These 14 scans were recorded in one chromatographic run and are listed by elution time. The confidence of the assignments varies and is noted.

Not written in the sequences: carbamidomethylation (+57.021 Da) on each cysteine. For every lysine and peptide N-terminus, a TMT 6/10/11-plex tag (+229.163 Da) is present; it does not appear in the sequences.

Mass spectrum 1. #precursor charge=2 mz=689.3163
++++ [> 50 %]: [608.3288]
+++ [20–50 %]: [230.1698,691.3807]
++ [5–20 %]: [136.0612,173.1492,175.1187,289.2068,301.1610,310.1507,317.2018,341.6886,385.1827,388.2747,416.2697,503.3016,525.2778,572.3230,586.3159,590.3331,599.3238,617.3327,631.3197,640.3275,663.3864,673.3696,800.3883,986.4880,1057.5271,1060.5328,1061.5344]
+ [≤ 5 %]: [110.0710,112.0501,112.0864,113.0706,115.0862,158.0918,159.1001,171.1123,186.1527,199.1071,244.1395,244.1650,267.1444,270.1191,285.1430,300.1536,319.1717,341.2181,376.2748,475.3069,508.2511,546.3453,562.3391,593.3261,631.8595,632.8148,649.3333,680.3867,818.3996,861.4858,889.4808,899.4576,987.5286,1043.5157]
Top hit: SVSSTPTM(+15.99)S(+79.97)R, good
What each peak is:
imm. R-17	112.0864
y1-17	158.0918
y1	175.1187
intact tag	230.1698
y2-98	244.1395
a1	289.2068
int TPT	300.1536
b1	317.2018
a2	388.2747
b2	416.2697
a3	475.3069
b3	503.3016
a4	562.3391
b4-18	572.3230
b4	590.3331
precursor-98(2+)	640.3275
a5	663.3864
b5-18	673.3696
b5	691.3807
a7	861.4858
b7	889.4808

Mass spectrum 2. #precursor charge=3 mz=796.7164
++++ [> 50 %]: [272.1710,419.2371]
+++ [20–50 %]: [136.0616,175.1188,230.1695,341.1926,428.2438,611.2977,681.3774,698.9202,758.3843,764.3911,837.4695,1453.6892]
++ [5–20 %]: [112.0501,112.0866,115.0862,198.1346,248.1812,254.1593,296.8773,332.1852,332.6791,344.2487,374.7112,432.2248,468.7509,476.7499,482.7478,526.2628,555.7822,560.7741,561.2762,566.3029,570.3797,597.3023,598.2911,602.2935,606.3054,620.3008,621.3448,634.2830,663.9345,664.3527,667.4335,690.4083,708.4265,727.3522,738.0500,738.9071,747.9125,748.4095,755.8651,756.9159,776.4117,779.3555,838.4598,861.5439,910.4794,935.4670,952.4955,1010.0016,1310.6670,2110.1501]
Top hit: RSSSESTSSTVN(+0.98)GVPS(+79.97)RSPR, good
What each peak is:
imm. R-17	112.0866
y1	175.1188
intact tag	230.1695
y2-18	254.1593
y2	272.1710
y3-18	341.1926
y8-98(2+)	419.2371
b6(2+)	432.2248
y9-98(2+)	476.7499
b7(2+)	482.7478
b8(2+)	526.2628
b9-18(2+)	560.7741
b9-18(2+) iso1	561.2762
b10-18(2+)	611.2977
b10(2+)	620.3008
y6-98	681.3774
b12(2+)	727.3522
a5	748.4095
b13(2+)	755.8651
b5	776.4117
y6	779.3555
y8-98	837.4695
y9-98	952.4955
b18-98(2+)	1010.0016
b12	1453.6892

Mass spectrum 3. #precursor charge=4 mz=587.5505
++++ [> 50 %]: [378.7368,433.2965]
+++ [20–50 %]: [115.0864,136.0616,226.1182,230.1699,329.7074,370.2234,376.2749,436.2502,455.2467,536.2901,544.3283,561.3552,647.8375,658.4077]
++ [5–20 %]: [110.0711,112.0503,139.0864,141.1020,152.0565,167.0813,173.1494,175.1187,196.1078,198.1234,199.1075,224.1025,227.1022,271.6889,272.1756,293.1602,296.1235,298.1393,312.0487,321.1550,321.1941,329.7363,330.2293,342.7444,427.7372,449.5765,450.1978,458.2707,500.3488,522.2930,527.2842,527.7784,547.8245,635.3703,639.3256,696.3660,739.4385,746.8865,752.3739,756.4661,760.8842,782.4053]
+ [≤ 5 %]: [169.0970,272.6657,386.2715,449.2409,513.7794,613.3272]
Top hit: RRVN(+0.98)DAEPGS(+79.97)PEAPQGK, fair
What each peak is:
int AP-28	141.1020
int AP	169.0970
int PQ-28	198.1234
int EP-28	199.1075
int PQ	226.1182
int EP	227.1022
intact tag	230.1699
b2(2+)	271.6889
y3-17(2+)	272.6657
int AEP	298.1393
y4-17(2+)	321.1941
y4(2+)	329.7074
b4-17(2+)	370.2234
y1	376.2749
b4(2+)	378.7368
b1	386.2715
b5-17(2+)	427.7372
y2	433.2965
b5(2+)	436.2502
b7-18(2+)	527.2842
b7-17(2+)	527.7784
b7(2+)	536.2901
y3-17	544.3283
y3	561.3552
b9(2+)	613.3272
b10-98(2+)	647.8375
y4	658.4077
b11-98(2+)	696.3660
b4-17	739.4385
b4	756.4661
b12-98(2+)	760.8842

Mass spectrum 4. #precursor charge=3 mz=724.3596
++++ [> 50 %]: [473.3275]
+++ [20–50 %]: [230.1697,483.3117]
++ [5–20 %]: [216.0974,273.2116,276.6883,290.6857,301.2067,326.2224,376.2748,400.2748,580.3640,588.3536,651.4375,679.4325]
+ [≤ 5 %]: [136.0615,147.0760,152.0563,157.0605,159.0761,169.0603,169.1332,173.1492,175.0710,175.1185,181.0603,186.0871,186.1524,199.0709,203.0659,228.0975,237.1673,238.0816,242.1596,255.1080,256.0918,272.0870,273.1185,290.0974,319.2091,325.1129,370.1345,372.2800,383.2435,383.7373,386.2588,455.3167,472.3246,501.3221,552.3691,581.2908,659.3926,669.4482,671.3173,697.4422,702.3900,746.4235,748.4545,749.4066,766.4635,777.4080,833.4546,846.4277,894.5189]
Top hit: AVT(+79.97)PVSQGSNSSSADPK isolated at M+1, firm
What each peak is:
int SS-28	147.0760
int SS-18	157.0605
int SA	159.0761
int SS	175.0710
int QG	186.0871
int SQ	216.0974
intact tag	230.1697
y2(2+)	237.1673
int SQG-18	255.1080
int SQG	273.1185
a1	273.2116
b1	301.2067
a2	372.2800
y1	376.2748
b2	400.2748
y2-18	455.3167
y2	473.3275
b3-98	483.3117
b4-98	580.3640
b3	581.2908
y3	588.3536
y4	659.3926
b5-98	679.4325
y5	746.4235
b6-98	766.4635
b5	777.4080
y6	833.4546
b6-18	846.4277
b7-98	894.5189

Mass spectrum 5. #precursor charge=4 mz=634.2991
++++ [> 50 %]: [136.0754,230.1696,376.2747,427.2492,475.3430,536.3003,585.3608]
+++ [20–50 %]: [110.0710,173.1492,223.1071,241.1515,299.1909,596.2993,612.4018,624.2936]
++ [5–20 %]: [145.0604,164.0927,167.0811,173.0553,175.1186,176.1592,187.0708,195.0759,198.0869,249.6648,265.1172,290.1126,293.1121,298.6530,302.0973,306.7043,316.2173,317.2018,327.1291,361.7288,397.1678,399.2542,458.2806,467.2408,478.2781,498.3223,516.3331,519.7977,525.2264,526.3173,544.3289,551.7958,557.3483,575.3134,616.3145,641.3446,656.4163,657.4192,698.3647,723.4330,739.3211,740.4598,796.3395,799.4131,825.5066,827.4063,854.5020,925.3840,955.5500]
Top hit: S(+79.97)QVN(+0.98)GEAGSYEM(+15.99)TNQHVK, good
What each peak is:
imm. H	110.0710
imm. Y	136.0754
int GS	145.0604
int N(+0.98)G	173.0553
int GE	187.0708
intact tag	230.1696
int YE-28	265.1172
int YE	293.1121
int N(+0.98)GE	302.0973
y3(2+)	306.7043
y1	376.2747
b1	397.1678
b2-98	427.2492
y2	475.3430
y6(2+)	478.2781
y7-64(2+)	519.7977
b2	525.2264
b3-98	526.3173
y7(2+)	551.7958
a3	596.2993
y3	612.4018
y8(2+)	616.3145
b3	624.2936
b4-98	641.3446
b5-98	698.3647
y4-17	723.4330
b4	739.3211
y4	740.4598
b5	796.3395
b6-98	827.4063
y5	854.5020
b6	925.3840
y6	955.5500

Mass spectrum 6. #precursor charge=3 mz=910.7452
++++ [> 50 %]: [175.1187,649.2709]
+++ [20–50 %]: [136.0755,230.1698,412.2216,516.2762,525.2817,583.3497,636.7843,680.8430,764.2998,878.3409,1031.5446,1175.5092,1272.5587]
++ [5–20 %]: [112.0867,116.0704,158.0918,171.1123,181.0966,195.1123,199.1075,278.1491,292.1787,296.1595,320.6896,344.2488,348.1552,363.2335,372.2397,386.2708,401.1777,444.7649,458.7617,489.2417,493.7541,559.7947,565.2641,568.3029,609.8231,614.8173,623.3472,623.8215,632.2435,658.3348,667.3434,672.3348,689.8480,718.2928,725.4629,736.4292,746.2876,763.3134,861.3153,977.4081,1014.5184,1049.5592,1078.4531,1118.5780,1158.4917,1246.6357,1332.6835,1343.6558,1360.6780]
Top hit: RQS(+79.97)GLYDSQNPPTVNNCAQDR isolated at M+1, firm
What each peak is:
imm. R-17	112.0867
imm. Y	136.0755
y1-17	158.0918
int GL	171.1123
y1	175.1187
int PT-18	181.0966
int PP	195.1123
int PT	199.1075
intact tag	230.1698
int PPT-18	278.1491
b3-98(2+)	292.1787
int PPT	296.1595
b4-98(2+)	320.6896
b1	386.2708
y3-17	401.1777
int PTVN	412.2216
b6-98(2+)	458.7617
y4	489.2417
b7-98(2+)	516.2762
b8-98(2+)	559.7947
b7(2+)	565.2641
b3-98	583.3497
b9-98(2+)	623.8215
y5-17	632.2435
y5	649.2709
b10-98(2+)	680.8430
y6-17	746.2876
y6	763.3134
b7-98	1031.5446
b8-98	1118.5780
b9-98	1246.6357
b10-98	1360.6780

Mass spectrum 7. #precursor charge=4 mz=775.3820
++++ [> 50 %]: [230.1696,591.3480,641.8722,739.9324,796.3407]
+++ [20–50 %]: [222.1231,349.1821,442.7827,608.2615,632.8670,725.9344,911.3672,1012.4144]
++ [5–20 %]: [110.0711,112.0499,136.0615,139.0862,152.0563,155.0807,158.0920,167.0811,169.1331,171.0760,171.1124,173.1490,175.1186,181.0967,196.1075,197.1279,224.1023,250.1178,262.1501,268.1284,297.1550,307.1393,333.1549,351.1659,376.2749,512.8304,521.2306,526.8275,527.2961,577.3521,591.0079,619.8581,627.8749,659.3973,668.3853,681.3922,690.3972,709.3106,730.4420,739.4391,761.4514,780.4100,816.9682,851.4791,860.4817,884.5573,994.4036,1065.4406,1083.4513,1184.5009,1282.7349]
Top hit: PAEKPAETPVAT(+79.97)SPTATDSTSGDSSR, tentative; PAEKPAETPVATS(+79.97)PTATDSTSGDSSR, tentative
The doubt is over which residue is modified.
What each peak is for the leading candidate:
y1-17	158.0920
int PV-28	169.1331
int VA	171.1124
y1	175.1186
int PV	197.1279
intact tag	230.1696
y2	262.1501
y3	349.1821
b4(2+)	442.7827
y5	521.2306
b6(2+)	526.8275
b3	527.2961
b7(2+)	591.3480
y6	608.2615
b8-18(2+)	632.8670
b8(2+)	641.8722
b9-18(2+)	681.3922
b9(2+)	690.3972
y7	709.3106
b10(2+)	739.9324
y8	796.3407
b12-98(2+)	816.9682
b13-98(2+)	860.4817
b4	884.5573
y9	911.3672
y10-18	994.4036
y10	1012.4144
y11-18	1065.4406
y11	1083.4513
y12	1184.5009
b8	1282.7349

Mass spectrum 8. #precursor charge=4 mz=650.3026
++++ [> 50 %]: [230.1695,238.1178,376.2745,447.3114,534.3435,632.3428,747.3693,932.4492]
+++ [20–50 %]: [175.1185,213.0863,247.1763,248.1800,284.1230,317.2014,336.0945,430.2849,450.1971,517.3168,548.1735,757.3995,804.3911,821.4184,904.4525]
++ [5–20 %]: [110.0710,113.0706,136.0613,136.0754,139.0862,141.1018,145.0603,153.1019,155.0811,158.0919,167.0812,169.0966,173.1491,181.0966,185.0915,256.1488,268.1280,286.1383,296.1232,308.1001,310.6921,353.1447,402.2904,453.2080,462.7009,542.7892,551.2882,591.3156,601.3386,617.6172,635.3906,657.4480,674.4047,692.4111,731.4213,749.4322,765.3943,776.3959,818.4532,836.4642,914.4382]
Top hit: SLSDN(+0.98)GQPGT(+79.97)PDPADSGGTSAK, good
What each peak is:
int PA-28	141.1018
int SG	145.0603
int PG	155.0811
int PA	169.0966
int PD-28	185.0915
int PD	213.0863
intact tag	230.1695
int DPA	284.1230
b1	317.2014
int PGT(+79.97)	336.0945
y1	376.2745
a2	402.2904
b2	430.2849
y2	447.3114
b3	517.3168
y3	534.3435
int PGT(+79.97)PD	548.1735
y10-18(2+)	551.2882
b4	632.3428
y4	635.3906
y5-18	674.4047
y5	692.4111
y6-18	731.4213
b5	747.3693
y6	749.4322
a6	776.3959
b6	804.3911
y7-18	818.4532
y7	836.4642
a7	904.4525
b7-18	914.4382
b7	932.4492

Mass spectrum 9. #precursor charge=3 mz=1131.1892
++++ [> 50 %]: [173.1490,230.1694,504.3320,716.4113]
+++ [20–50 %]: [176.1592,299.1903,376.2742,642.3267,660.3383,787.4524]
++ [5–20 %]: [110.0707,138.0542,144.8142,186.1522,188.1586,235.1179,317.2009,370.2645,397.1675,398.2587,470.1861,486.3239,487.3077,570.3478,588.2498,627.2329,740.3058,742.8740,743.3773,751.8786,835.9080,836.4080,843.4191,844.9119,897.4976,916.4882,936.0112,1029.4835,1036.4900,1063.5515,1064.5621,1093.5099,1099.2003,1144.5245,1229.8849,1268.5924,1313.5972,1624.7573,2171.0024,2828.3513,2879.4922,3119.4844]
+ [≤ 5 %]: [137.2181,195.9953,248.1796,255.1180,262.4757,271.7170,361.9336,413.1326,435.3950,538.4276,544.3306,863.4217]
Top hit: S(+79.97)VEDVRPHHTDANNQSACFEAPDQK isolated at M+1, good
What each peak is:
imm. H	110.0707
intact tag	230.1694
y1	376.2742
b1	397.1675
b2-98	398.2587
y2-18	486.3239
y2-17	487.3077
y2	504.3320
int PHHTD	588.2498
b4-98	642.3267
y4	716.4113
b4	740.3058
b11-98(2+)	742.8740
b11-98(2+) iso1	743.3773
y5	787.4524
b6-98	897.4976
y6	916.4882
y7	1063.5515
y7 iso1	1064.5621

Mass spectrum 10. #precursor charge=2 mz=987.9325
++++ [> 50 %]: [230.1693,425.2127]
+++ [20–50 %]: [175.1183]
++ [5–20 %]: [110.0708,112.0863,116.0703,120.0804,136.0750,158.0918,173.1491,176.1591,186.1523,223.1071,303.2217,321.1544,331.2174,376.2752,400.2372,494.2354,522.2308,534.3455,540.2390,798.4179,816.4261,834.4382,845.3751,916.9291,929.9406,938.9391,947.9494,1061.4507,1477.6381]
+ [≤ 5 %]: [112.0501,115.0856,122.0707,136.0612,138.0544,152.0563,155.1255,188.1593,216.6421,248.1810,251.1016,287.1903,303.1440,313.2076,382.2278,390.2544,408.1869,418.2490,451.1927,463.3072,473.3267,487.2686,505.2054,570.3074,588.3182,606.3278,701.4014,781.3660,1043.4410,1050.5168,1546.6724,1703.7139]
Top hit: TSSTLDSEGT(+79.97)FN(+0.98)SYR, good
What each peak is:
imm. R-17	112.0863
imm. F	120.0804
imm. Y	136.0750
y1-17	158.0918
y1	175.1183
int SY-28	223.1071
intact tag	230.1693
int SY	251.1016
a1	303.2217
y2-17	321.1544
b1	331.2174
a2	390.2544
b2-18	400.2372
y3-17	408.1869
b2	418.2490
y3	425.2127
b3-18	487.2686
y4-18	522.2308
y4	540.2390
b4-18	588.3182
b4	606.3278
b5-18	701.4014
b6-18	816.4261
b6	834.4382
precursor-98(2+)	938.9391
y9-98	1043.4410
b8	1050.5168
y14-98	1546.6724

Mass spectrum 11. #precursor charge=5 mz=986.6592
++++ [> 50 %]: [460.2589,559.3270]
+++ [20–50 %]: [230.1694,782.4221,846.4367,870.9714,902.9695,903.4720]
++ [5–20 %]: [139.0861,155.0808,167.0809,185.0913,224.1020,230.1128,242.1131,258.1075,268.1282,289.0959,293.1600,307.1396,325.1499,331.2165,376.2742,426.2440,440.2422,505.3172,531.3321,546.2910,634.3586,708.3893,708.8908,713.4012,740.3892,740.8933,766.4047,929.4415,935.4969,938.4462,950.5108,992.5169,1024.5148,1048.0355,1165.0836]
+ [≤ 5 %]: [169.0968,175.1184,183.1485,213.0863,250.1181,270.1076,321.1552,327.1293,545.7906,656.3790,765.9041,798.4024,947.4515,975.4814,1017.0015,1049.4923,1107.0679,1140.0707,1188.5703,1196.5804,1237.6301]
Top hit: TEVPGS(+79.97)PAGTEGNCQEATGPSTVDTQNEPLDM(+15.99)KEPDEEK isolated at M+1, fair; TEVPGS(+79.97)PAGTEGN(+0.98)CQEATGPSTVDTQNEPLDM(+15.99)KEPDEEK, speculative
The extra dalton could be deamidation or an isotope peak.
What each peak is for the leading candidate:
int PG	155.0808
int PS-18	167.0809
int PA	169.0968
int PS	185.0913
int PD	213.0863
int GPS-18	224.1020
int TQ	230.1128
intact tag	230.1694
int GPS	242.1131
int QE	258.1075
int CQ	289.0959
b1	331.2165
y1	376.2742
b2	460.2589
y2	505.3172
a3	531.3321
b3	559.3270
y3	634.3586
b4	656.3790
y8-64(2+)	708.3893
y8-64(2+) iso1	708.8908
b5	713.4012
y8(2+)	740.3892
y8(2+) iso1	740.8933
b6-98	782.4221
y5	846.4367
y11-64(2+)	870.9714
y11(2+)	902.9695
y11(2+) iso1	903.4720
b8-98	950.5108
y6	975.4814
y13-64(2+)	992.5169
y13(2+)	1024.5148
y16(2+)	1196.5804
b11-98	1237.6301

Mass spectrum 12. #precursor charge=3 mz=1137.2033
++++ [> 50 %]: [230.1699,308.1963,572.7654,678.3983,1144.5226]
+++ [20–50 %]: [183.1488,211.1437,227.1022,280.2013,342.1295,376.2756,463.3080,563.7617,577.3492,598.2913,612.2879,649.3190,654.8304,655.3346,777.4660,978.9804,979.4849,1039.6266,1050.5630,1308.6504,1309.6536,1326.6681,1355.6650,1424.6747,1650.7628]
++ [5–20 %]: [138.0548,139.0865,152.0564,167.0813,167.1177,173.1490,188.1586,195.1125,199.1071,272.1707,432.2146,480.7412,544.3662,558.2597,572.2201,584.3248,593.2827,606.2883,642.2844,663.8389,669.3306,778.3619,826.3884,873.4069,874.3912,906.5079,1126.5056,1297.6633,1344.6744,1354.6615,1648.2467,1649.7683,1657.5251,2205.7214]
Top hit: ERECSPSS(+79.97)PLPPLPEDEEGSEVTNSK isolated at M+1, fair; ERECSPS(+79.97)SPLPPLPEDEEGSEVTNSK isolated at M+1, speculative; ERECS(+79.97)PSSPLPPLPEDEEGSEVTNSK isolated at M+1, speculative
The doubt is over which residue is modified.
What each peak is for the leading candidate:
intact tag	230.1699
int PLP	308.1963
int PED	342.1295
y1	376.2756
y2	463.3080
b8-98(2+)	572.7654
y3	577.3492
int PPLPED	649.3190
y10(2+)	654.8304
y10(2+) iso1	655.3346
y4	678.3983
y5	777.4660
b5-18	873.4069
b5-17	874.3912
y6	906.5079
y16(2+)	978.9804
y16(2+) iso1	979.4849
y8	1050.5630
b8-98	1144.5226
y10	1308.6504
y10 iso1	1309.6536
b10-98	1354.6615
b10-98 iso1	1355.6650
y13	1649.7683
y13 iso1	1650.7628

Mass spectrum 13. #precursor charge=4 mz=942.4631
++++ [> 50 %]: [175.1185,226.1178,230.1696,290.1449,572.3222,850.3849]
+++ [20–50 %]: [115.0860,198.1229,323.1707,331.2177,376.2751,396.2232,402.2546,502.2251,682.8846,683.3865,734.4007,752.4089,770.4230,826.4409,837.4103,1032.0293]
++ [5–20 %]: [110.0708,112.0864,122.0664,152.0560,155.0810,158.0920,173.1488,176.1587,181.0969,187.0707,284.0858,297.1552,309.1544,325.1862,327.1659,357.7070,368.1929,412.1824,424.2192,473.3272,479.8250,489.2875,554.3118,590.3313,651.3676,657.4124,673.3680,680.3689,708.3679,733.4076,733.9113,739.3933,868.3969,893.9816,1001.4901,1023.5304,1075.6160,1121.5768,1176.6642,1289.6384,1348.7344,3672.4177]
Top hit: TASTPT(+79.97)PPQTGGGLEPQAN(+0.98)GETPQVAVIVRPDDR, good
What each peak is:
imm. R-17	112.0864
y1-17	158.0920
y1	175.1185
int AN(+0.98)	187.0707
int PQ-28	198.1229
int PQ	226.1178
intact tag	230.1696
y2	290.1449
int PQA	297.1552
int PQT-18	309.1544
int PPQ	323.1707
int PQV	325.1862
int PQT	327.1659
b1	331.2177
int PQVA	396.2232
b2	402.2546
int PQAN(+0.98)	412.1824
int PPQT	424.2192
b3	489.2875
y4	502.2251
b4-18	572.3222
b4	590.3313
y12(2+)	682.8846
y12(2+) iso1	683.3865
y13(2+)	733.4076
y13(2+) iso1	733.9113
b6-98	770.4230
y15(2+)	826.4409
b6-18	850.3849
b6	868.3969
y19(2+)	1032.0293

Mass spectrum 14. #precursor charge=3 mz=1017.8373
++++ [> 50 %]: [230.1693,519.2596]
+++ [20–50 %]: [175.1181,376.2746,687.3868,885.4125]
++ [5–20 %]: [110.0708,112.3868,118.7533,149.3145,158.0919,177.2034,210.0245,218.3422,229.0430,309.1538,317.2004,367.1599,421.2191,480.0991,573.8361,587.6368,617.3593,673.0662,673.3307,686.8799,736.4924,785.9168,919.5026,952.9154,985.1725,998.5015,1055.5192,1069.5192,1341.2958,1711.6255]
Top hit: SSDPGPDIGVVEES(+79.97)PEKGDEISLR isolated at M+1, good
What each peak is:
y1-17	158.0919
y1	175.1181
intact tag	230.1693
b1	317.2004
int DPGP	367.1599
b3	519.2596
y8(2+)	573.8361
y5	617.3593
b5	673.3307
y10(2+)	686.8799
y10(2+) iso1	687.3868
y12-98(2+)	785.9168
b7	885.4125
b8	998.5015
b9	1055.5192

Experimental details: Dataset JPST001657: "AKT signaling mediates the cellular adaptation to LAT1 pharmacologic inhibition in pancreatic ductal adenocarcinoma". The sample was sourced from Homo sapiens. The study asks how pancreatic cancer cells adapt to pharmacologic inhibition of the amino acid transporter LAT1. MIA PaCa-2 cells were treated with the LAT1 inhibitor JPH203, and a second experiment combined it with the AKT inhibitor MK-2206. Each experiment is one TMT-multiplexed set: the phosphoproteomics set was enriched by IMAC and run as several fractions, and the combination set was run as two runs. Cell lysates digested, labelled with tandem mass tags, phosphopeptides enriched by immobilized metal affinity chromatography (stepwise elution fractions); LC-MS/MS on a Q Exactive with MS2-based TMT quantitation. The protease here was trypsin. Spectra from Q Exactive.